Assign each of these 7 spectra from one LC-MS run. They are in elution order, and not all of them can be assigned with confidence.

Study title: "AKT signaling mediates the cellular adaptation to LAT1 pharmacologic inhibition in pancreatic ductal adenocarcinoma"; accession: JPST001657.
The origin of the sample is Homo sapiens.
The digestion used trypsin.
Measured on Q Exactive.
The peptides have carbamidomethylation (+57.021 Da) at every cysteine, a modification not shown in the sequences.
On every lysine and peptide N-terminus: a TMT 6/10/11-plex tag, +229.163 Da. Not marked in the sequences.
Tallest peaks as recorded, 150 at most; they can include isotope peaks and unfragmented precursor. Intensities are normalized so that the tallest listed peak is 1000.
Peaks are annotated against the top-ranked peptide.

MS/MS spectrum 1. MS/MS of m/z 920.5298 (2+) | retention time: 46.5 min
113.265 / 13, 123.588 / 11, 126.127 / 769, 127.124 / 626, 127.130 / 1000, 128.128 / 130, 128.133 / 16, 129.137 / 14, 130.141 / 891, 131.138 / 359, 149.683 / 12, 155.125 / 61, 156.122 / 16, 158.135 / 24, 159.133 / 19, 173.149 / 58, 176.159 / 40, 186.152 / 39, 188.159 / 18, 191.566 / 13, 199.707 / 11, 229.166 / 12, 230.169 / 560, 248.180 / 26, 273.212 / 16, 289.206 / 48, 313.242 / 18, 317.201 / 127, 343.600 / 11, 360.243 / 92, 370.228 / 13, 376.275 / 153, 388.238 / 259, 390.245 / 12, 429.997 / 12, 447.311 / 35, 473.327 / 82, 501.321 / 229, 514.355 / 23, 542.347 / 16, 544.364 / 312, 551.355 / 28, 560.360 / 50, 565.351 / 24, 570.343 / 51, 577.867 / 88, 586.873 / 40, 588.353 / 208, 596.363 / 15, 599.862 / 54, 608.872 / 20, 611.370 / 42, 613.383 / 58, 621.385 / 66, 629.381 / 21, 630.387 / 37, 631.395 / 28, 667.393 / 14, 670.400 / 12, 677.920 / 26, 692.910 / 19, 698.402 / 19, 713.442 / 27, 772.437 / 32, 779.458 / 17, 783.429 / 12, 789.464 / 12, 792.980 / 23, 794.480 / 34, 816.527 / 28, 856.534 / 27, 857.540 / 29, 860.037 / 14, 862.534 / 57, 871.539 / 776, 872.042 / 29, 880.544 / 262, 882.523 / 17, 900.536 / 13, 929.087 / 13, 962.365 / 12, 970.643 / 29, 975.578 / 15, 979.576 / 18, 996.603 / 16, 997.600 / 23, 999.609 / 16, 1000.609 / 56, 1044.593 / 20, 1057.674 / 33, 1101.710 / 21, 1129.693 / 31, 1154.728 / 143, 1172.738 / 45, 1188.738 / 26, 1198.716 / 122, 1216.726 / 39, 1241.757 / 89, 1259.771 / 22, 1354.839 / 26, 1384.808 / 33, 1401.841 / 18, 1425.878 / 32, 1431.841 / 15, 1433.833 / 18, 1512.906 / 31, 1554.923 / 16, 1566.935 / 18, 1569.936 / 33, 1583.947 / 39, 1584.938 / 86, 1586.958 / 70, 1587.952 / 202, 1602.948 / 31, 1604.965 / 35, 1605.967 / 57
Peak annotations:
376.275,y(1) +K
447.311,y(2) +A
544.364,y(3) +P
317.201,b(1) +S
388.238,b(2) +A
501.321,b(3) +L
588.353,b(4) +S
772.437,b(6) +PS
1129.693,b(7) +K
565.351,b(7)(2+)
613.383,y(4)-H3PO4
970.643,y(5)-H3PO4
1057.674,y(6)-H3PO4
1154.728,y(7)-H3PO4
577.867,y(7)-H3PO4(2+)
1241.757,y(8)-H3PO4
621.385,y(8)-H3PO4(2+)
1354.839,y(9)-H3PO4
677.920,y(9)-H3PO4(2+)
1425.878,y(10)-H3PO4
713.442,y(10)-H3PO4(2+)
370.228,b(2)-H2O
570.343,b(4)-H2O
667.393,b(5)-H2O
1198.716,b(8)-H3PO4
599.862,b(8)-H3PO4(2+)
289.206,a(1)
360.243,a(2)
473.327,a(3)
560.360,a(4)
871.539,prec-H3PO4(2+)
542.347,PSK internal
629.381,SPSK internal
230.169,tag ion
126.127,reporter
127.124,reporter
127.130,reporter
128.128,reporter
128.133,reporter
129.137,reporter
130.141,reporter
131.138,reporter
872.042,prec-H3PO4(2+) isotope
Suggested sequence: SALSPSKS[Phospho]PAK (confident)
PTMs: phosphorylation on S8 | Calculated monoisotopic mass: 1839.0476 Da | Matched intensity: 77% | Order not fixed by the main ion series: P5-S6

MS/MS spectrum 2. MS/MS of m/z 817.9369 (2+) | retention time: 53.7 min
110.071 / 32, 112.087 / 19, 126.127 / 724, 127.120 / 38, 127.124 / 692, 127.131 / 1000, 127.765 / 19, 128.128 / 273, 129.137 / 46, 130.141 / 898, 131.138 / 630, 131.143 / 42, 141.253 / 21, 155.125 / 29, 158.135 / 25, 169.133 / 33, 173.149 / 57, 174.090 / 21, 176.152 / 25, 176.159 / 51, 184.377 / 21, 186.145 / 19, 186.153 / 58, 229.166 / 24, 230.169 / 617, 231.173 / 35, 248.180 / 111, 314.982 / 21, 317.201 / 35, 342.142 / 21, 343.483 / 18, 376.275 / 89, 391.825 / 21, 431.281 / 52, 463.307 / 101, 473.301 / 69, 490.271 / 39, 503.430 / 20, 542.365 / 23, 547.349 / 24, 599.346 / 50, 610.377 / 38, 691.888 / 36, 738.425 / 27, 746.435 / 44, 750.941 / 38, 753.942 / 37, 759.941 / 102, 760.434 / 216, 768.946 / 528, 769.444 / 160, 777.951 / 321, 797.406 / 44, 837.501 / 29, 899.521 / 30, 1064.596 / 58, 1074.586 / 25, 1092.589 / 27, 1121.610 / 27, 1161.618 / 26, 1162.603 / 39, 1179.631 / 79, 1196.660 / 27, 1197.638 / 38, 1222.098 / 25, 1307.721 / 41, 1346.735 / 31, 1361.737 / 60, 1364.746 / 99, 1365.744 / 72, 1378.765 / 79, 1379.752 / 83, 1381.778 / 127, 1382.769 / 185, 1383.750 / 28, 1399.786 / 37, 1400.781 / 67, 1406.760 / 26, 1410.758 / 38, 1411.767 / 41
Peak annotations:
376.275,y(1) +K
463.307,y(2) +S
610.377,y(3) +F
837.501,y(5) +NL
317.201,b(1) +S
473.301,b(2) +R
1064.596,y(8)-H3PO4
599.346,b(4)-H3PO4
1074.586,b(8)-H3PO4
1161.618,b(9)-H3PO4
768.946,prec-H3PO4(2+)
112.087,Imm-R-NH3
230.169,tag ion
126.127,reporter
127.120,reporter
127.124,reporter
127.131,reporter
128.128,reporter
129.137,reporter
130.141,reporter
131.138,reporter
131.143,reporter
231.173,tag ion isotope
769.444,prec-H3PO4(2+) isotope
Suggested sequence: SRGS[Phospho]TNLFSK (likely); or SRGST[Phospho]NLFSK (unlikely)
The doubt is over which residue is modified.

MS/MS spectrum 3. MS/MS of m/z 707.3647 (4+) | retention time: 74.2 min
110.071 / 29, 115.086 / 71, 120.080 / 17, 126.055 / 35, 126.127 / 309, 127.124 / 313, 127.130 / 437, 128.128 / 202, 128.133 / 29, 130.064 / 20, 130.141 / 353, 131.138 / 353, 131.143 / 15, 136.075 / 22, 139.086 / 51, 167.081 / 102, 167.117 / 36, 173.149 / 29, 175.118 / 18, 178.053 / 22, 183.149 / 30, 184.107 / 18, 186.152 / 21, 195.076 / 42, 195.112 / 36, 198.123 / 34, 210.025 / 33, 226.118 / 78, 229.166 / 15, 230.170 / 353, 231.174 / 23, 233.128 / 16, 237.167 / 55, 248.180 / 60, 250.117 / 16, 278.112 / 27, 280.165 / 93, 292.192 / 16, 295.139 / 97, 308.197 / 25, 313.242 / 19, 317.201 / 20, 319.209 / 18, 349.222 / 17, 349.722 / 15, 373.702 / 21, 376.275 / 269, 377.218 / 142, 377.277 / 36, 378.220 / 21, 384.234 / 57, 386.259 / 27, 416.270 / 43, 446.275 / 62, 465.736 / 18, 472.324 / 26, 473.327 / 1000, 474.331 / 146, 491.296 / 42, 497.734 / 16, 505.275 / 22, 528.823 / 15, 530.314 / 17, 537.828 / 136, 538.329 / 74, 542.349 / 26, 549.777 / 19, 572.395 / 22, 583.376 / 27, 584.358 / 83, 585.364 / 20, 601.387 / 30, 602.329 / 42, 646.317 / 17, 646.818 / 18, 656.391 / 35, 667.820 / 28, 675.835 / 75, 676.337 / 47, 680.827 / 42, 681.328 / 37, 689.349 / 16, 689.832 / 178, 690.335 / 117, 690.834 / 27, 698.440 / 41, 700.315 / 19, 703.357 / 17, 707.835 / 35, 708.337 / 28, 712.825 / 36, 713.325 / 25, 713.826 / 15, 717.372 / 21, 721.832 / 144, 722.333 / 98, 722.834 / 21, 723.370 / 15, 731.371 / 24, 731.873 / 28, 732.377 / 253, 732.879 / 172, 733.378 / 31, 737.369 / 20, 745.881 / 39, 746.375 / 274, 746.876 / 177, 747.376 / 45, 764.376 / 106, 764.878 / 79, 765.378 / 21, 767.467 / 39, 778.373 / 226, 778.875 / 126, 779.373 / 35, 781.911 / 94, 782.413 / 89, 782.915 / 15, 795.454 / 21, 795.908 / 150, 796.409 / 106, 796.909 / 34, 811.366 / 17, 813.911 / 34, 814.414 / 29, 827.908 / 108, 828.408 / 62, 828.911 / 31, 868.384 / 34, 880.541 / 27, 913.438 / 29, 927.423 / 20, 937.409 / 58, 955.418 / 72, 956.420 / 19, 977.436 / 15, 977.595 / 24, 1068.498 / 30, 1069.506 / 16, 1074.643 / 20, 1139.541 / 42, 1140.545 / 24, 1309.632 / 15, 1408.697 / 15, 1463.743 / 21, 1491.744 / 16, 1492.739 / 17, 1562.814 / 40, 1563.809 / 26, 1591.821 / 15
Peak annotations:
376.275,y(1) +K
473.327,y(2) +P
237.167,y(2)(2+)
601.387,y(3) +Q
698.440,y(4) +P
497.734,b(6)(2+)
721.832,b(10)(2+)
778.373,b(11)(2+) +L
827.908,b(12)(2+) +V
583.376,y(3)-H2O
584.358,y(3)-NH3
384.234,y(5)-H3PO4(2+)
880.541,y(6)-H3PO4
977.595,y(7)-H3PO4
1074.643,y(8)-H3PO4
537.828,y(8)-H3PO4(2+)
977.436,b(6)-NH3
712.825,b(10)-H2O(2+)
1491.744,b(11)-CH4SO
308.197,PPL internal
136.075,Imm-Y
230.170,tag ion
126.127,reporter
127.124,reporter
127.130,reporter
128.128,reporter
128.133,reporter
130.141,reporter
131.138,reporter
131.143,reporter
231.174,tag ion isotope
377.277,y(1) isotope
474.331,y(2) isotope
538.329,y(8)-H3PO4(2+) isotope
585.364,y(3)-NH3 isotope
713.325,b(10)-H2O(2+) isotope
713.826,b(10)-H2O(2+) 2nd isotope
722.333,b(10)(2+) isotope
722.834,b(10)(2+) 2nd isotope
778.875,b(11)(2+) isotope
779.373,b(11)(2+) 2nd isotope
828.408,b(12)(2+) isotope
828.911,b(12)(2+) 2nd isotope
1492.739,b(11)-CH4SO isotope
Suggested sequence: M[Oxidation]ESMNRPYTSLVPPLS[Phospho]PQPK (likely); or MESM[Oxidation]NRPYTSLVPPLS[Phospho]PQPK (unlikely)
The doubt is over which residue is modified.

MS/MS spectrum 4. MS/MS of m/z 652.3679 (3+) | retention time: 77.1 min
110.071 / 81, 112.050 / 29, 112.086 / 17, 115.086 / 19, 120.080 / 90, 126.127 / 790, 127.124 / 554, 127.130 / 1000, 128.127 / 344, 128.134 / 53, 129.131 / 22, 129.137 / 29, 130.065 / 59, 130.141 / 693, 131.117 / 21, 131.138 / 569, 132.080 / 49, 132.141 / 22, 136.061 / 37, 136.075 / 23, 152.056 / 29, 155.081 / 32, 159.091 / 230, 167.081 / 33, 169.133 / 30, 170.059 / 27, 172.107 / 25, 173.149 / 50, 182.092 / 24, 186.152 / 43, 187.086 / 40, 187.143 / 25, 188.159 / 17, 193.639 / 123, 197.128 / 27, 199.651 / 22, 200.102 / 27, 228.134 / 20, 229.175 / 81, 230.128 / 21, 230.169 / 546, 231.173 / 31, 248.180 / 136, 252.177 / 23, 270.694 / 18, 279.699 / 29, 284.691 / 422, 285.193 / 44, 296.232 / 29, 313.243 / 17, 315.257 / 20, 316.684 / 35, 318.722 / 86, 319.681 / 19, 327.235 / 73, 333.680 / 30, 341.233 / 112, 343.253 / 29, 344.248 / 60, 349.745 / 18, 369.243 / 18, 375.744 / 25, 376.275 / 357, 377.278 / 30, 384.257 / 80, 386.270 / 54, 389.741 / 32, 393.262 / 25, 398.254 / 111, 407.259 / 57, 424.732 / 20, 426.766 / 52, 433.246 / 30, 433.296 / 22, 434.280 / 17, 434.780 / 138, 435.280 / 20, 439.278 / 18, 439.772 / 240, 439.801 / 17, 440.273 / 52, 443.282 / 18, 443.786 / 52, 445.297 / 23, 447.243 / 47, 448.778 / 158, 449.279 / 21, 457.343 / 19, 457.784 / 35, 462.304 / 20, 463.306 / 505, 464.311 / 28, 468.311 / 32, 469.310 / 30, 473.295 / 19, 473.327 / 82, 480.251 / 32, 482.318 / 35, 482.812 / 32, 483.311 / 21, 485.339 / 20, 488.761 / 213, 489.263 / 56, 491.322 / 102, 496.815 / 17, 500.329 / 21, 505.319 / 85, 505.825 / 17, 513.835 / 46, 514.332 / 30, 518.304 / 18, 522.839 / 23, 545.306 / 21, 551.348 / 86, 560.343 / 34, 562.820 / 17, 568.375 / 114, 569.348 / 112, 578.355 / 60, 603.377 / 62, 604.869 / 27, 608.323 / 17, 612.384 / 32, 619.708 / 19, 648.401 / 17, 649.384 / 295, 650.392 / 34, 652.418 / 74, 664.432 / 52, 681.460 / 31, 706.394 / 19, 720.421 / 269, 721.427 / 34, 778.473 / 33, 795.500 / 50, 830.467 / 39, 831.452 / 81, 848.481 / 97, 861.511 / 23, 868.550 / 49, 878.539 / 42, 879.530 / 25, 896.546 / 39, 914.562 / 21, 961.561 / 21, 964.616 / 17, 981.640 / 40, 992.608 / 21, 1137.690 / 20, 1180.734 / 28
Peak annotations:
376.275,y(1) +K
463.306,y(2) +S
649.384,y(3) +W
720.421,y(4) +A
848.481,y(5) +Q
961.561,y(6) +L
386.270,b(1) +R
193.639,b(1)(2+)
485.339,b(2) +V
333.680,b(3)(2+) +T[Phospho]
447.243,b(5)(2+) +LN
445.297,y(2)-H2O
316.684,y(3)-NH3(2+)
830.467,y(5)-H2O
831.452,y(5)-NH3
468.311,b(2)-NH3
568.375,b(3)-H3PO4
284.691,b(3)-H3PO4(2+)
681.460,b(4)-H3PO4
341.233,b(4)-H3PO4(2+)
795.500,b(5)-H3PO4
398.254,b(5)-H3PO4(2+)
896.546,b(6)-H3PO4
448.778,b(6)-H3PO4(2+)
488.761,b(6)-H2O(2+)
505.319,b(7)-H3PO4(2+)
545.306,b(7)-H2O(2+)
1137.690,b(8)-H3PO4
569.348,b(8)-H3PO4(2+)
604.869,b(9)-H3PO4(2+)
457.343,a(2)
619.708,prec-H3PO4(3+)
172.107,QA-CO internal
200.102,QA internal
228.134,LN internal
112.086,Imm-R-NH3
159.091,Imm-W
230.169,tag ion
126.127,reporter
127.124,reporter
127.130,reporter
128.127,reporter
128.134,reporter
129.131,reporter
129.137,reporter
130.141,reporter
131.138,reporter
132.141,reporter isotope
231.173,tag ion isotope
285.193,b(3)-H3PO4(2+) isotope
377.278,y(1) isotope
449.279,b(6)-H3PO4(2+) isotope
464.311,y(2) isotope
489.263,b(6)-H2O(2+) isotope
505.825,b(7)-H3PO4(2+) isotope
650.392,y(3) isotope
721.427,y(4) isotope
Suggested sequence: RVT[Phospho]LNTLQAWSK (confident)
PTMs: phosphorylation on T3 | Calculated monoisotopic mass: 1954.0807 Da | Matched intensity: 70% | Order not fixed by the main ion series: L4-N5

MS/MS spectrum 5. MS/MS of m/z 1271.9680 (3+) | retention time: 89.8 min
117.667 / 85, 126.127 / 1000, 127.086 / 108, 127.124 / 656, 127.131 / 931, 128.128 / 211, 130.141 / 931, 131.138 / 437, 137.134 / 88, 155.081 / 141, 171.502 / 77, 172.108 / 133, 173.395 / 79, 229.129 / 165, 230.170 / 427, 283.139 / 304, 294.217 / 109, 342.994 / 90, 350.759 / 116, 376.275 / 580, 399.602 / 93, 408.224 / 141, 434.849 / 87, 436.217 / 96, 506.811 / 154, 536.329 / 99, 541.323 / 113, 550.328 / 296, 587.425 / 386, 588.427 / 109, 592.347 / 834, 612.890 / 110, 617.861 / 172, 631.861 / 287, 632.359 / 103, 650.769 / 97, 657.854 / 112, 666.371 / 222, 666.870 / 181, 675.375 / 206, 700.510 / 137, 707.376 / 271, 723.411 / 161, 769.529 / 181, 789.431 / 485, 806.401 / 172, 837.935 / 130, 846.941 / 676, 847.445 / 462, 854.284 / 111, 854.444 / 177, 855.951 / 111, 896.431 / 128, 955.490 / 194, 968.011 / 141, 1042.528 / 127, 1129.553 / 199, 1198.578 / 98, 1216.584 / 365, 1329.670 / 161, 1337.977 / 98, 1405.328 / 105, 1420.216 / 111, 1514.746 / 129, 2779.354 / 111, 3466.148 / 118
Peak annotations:
376.275,y(1) +K
592.347,y(3) +SE
707.376,y(4) +D
854.444,y(5) +F
955.490,y(6) +T
1042.528,y(7) +S
1129.553,y(8) +S
1216.584,y(9) +S
1329.670,y(10) +L
1514.746,y(12) +GQ
806.401,y(13)(2+) +P
587.425,b(1) +K
294.217,b(1)(2+)
700.510,b(2) +I
350.759,b(2)(2+)
1198.578,y(9)-H2O
769.529,b(3)-H3PO4
506.811,b(5)-H3PO4(2+)
550.328,b(6)-H3PO4(2+)
631.861,b(7)-H3PO4(2+)
675.375,b(8)-H3PO4(2+)
789.431,b(10)-H3PO4(2+)
846.941,b(11)-H3PO4(2+)
968.011,b(13)-H3PO4(2+)
127.086,GP-CO internal
155.081,GP internal
283.139,PGQ internal
230.170,tag ion
126.127,reporter
127.124,reporter
127.131,reporter
128.128,reporter
130.141,reporter
131.138,reporter
588.427,b(1) isotope
632.359,b(7)-H3PO4(2+) isotope
847.445,b(11)-H3PO4(2+) isotope
Suggested sequence: KIS[Phospho]ENSYSLDDLEIGPGQLSSSTFDSEK (probable); or KISENS[Phospho]YSLDDLEIGPGQLSSSTFDSEK (unlikely)
The doubt is over which residue is modified.
PTMs: phosphorylation on S3 | Calculated monoisotopic mass: 3812.8854 Da | Matched intensity: 78% | Order not fixed by the main ion series: S3-G15, G17-Q18, S26-E27

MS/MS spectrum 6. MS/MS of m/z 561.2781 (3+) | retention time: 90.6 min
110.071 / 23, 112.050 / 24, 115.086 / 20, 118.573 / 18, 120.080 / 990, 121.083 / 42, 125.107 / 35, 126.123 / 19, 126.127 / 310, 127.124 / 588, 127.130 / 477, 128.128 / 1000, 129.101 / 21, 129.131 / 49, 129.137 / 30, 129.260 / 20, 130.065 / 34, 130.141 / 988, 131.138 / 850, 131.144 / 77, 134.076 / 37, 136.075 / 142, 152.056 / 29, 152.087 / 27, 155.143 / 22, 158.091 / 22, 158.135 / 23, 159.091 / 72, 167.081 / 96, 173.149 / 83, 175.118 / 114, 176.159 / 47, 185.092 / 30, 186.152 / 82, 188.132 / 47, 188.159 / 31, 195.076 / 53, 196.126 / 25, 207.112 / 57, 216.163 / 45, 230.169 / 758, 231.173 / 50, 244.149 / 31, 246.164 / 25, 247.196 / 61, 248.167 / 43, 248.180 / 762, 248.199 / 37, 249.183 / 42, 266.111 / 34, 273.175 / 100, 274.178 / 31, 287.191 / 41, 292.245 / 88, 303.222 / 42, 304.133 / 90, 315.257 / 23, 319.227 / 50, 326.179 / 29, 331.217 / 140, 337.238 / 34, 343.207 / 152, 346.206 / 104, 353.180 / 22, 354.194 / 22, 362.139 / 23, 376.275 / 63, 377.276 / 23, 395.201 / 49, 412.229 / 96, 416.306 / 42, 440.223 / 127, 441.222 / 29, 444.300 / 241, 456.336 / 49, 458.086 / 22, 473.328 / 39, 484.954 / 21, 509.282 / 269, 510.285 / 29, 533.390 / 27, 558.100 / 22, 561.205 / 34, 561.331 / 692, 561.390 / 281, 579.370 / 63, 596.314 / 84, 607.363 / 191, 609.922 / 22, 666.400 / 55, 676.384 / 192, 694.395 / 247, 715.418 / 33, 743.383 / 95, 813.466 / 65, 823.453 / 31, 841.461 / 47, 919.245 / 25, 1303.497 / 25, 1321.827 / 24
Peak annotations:
175.118,y(1) +R
343.207,y(3) +PA
304.133,y(5)(2+) +PS[Phospho]
331.217,b(1) +T
444.300,b(2) +L
607.363,b(3) +Y
694.395,b(4) +S
841.461,b(5) +F
158.091,y(1)-NH3
326.179,y(3)-NH3
412.229,y(4)-H3PO4
509.282,y(5)-H3PO4
596.314,y(6)-H3PO4
743.383,y(7)-H3PO4
676.384,b(4)-H2O
823.453,b(5)-H2O
303.222,a(1)
416.306,a(2)
579.370,a(3)
666.400,a(4)
813.466,a(5)
167.081,SP-H2O internal
185.092,SP internal
120.080,Imm-F
136.075,Imm-Y
230.169,tag ion
126.123,reporter
126.127,reporter
127.124,reporter
127.130,reporter
128.128,reporter
129.131,reporter
129.137,reporter
130.141,reporter
131.138,reporter
131.144,reporter
121.083,Imm-F isotope
231.173,tag ion isotope
510.285,y(5)-H3PO4 isotope
Suggested sequence: TLYSFFSPS[Phospho]PAR (confident)
PTMs: phosphorylation on S9 | Calculated monoisotopic mass: 1680.8116 Da | Matched intensity: 69% | Order not fixed by the main ion series: F6-S7, P8-S9, P10-A11

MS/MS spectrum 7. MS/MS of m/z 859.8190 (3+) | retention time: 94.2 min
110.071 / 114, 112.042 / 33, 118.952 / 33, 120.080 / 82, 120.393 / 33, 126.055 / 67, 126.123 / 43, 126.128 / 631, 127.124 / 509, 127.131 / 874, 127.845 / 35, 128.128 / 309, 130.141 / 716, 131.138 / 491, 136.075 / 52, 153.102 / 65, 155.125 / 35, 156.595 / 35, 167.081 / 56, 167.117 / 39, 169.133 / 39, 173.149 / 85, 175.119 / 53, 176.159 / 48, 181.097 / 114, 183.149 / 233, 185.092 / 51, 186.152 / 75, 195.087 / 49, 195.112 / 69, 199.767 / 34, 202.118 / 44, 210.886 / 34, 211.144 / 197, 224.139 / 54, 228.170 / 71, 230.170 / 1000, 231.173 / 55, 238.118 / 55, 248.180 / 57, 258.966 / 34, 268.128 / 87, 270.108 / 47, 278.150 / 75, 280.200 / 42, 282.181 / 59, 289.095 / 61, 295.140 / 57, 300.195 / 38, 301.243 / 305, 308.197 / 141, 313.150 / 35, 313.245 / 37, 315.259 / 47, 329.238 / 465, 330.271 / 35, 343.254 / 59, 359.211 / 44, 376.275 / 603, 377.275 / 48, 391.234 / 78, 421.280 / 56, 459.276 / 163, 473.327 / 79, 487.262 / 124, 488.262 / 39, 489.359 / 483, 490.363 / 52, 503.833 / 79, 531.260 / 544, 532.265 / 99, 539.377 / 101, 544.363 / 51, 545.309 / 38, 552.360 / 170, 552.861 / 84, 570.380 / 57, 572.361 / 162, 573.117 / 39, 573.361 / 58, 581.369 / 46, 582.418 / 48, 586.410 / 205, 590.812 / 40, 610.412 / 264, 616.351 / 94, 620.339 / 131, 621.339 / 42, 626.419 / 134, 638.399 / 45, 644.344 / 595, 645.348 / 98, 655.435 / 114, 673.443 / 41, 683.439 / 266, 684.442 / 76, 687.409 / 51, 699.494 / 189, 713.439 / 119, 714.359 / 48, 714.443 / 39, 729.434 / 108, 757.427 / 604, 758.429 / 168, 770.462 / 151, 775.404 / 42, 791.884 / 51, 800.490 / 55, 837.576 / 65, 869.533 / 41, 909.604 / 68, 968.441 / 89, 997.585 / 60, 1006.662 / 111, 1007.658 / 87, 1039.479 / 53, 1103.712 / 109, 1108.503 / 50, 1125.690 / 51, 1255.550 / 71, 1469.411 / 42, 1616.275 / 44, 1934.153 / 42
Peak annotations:
376.275,y(1) +K
489.359,y(2) +L
626.419,y(3) +H
683.439,y(4) +G
909.604,y(6) +LI
1006.662,y(7) +P
503.833,y(7)(2+)
1103.712,y(8) +P
552.360,y(8)(2+)
638.399,y(10)(2+) +AT
359.211,b(1) +E
531.260,b(3) +GD
644.344,b(4) +I
757.427,b(5) +I
616.351,a(4)
729.434,a(5)
308.197,IPP internal
421.280,IIPP internal
110.071,Imm-H
230.170,tag ion
126.123,reporter
126.128,reporter
127.124,reporter
127.131,reporter
128.128,reporter
130.141,reporter
131.138,reporter
231.173,tag ion isotope
377.275,y(1) isotope
490.363,y(2) isotope
532.265,b(3) isotope
552.861,y(8)(2+) isotope
645.348,b(4) isotope
684.442,y(4) isotope
758.429,b(5) isotope
1007.658,y(7) isotope
Suggested sequence: EGDIIPPLT[Phospho]GATPPLIGHLK (possible); or EGDIIPPLTGAT[Phospho]PPLIGHLK (unlikely)
The doubt is over which residue is modified.